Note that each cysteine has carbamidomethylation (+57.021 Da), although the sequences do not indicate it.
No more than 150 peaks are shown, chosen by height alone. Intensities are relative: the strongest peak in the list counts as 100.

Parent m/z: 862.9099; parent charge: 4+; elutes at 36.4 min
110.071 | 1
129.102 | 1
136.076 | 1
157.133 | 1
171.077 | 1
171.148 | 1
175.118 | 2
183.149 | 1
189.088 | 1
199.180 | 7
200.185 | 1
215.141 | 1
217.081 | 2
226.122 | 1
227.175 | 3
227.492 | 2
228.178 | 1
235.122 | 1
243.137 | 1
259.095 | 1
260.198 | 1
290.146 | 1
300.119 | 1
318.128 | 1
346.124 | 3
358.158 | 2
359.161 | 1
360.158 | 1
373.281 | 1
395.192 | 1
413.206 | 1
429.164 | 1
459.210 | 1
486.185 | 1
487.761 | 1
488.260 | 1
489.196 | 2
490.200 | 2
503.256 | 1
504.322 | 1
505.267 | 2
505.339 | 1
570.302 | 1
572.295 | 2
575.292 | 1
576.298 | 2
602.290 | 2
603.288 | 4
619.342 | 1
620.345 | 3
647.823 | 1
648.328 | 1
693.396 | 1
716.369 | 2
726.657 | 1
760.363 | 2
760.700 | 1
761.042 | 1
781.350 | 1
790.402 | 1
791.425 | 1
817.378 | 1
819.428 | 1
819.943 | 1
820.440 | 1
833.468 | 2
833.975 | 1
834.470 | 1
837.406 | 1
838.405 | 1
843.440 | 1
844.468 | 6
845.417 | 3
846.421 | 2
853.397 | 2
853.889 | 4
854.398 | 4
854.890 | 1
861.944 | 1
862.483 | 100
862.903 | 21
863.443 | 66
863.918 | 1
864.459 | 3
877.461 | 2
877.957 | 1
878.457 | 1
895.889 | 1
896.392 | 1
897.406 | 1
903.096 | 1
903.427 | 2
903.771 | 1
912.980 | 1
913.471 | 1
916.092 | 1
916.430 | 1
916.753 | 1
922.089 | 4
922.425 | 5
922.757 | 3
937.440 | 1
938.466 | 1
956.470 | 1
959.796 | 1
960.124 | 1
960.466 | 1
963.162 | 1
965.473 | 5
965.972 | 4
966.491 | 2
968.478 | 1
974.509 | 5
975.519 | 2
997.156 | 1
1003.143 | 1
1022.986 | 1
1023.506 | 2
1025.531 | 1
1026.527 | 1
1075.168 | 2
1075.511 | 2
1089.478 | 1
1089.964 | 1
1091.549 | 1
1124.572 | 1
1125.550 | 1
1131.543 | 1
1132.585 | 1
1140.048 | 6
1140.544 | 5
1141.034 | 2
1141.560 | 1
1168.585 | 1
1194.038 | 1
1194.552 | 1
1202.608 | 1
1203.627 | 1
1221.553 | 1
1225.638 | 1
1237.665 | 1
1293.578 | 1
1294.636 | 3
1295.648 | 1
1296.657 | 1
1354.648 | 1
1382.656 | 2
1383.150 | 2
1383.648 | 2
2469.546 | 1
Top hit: LLSEEIGPSEDPHDPERDTQAGTPSTLALCGR
Confidence in the match: very likely
Mods: only the fixed ones
Elemental formula: C143H230N42O55S
Calculated monoisotopic mass: 3447.6212 Da
Mass error: -3.1 ppm
Bonds covered: 14 of 31
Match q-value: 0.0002
Source protein: Bcl-2/adenovirus E1B 19 kDa-interacting protein 2-like protein (BNIPL, Q17QP4)
Protein positions: 48-79
Organism: Bos taurus
Precursor neutral mass: 3447.610 Da
Order taken from the database: S3-E5, P8-D11, P12-H13, P15-Q20, G22-T23, S25-L27, L29-G31
Assigned peaks: H immonium = 110.071; y1 = 175.118; a2 = 199.180; a2 M+1 = 200.185; b2 = 227.175; b2 M+1 = 228.178; internal SEE = 346.124; internal PSED = 429.164; internal LSEE = 459.210; y9++ = 487.761; y9++ M+1 = 488.260; y4 = 505.267; b5 = 572.295; y5 = 576.298; b14++ = 760.363; y16-H2O++ = 843.440; y8 = 877.461; y8 M+1 = 878.457; y25+++ = 903.096; y25+++ M+1 = 903.427; y26+++ = 922.089; y26+++ M+1 = 922.425; y26+++ M+2 = 922.757; y18-H2O++ = 956.470; y27+++ = 959.796; y27+++ M+1 = 960.124; y27+++ M+2 = 960.466; y18++ = 965.473; y18++ M+1 = 965.972; y9 = 974.509; y9 M+1 = 975.519; y19++ = 1022.986; y21-NH3++ = 1131.543; y11 = 1132.585; y21++ = 1140.048; y21++ M+1 = 1140.544; y12 = 1203.627; y26++ = 1382.656; y26++ M+1 = 1383.150; y26++ M+2 = 1383.648

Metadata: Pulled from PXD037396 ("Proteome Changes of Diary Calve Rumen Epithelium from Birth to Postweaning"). organism=Bos taurus. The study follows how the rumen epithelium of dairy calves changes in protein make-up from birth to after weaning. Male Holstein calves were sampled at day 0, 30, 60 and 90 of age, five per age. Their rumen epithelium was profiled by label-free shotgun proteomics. The digestion used trypsin. The mass spectrometer used was Q Exactive HF, with HCD as the fragmentation method.